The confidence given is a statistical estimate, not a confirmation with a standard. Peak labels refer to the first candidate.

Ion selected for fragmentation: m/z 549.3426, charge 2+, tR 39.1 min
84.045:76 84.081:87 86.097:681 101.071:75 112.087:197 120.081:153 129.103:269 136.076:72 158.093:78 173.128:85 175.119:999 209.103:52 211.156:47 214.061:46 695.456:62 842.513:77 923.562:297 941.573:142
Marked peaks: 175.119 [y1], 842.513 [y7], 941.573 [y8], 695.456 [b6], 923.562 [b8], 158.093 [y1-NH3], 84.045 [imm Q-NH3], 86.097 [imm L/I], 101.071 [imm Q], 112.087 [imm R-NH3]
Peptide candidates:
1. RVVLQVLDR: secure
Mass error: -0.9 ppm
Explained intensity: 77%
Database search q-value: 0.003
Neutral mass: 1096.671 Da

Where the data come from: The origin of the sample is Microbacterium sp. Sample details: strain: HG3. The digesting enzyme was trypsin. Acquired on Q Exactive HF.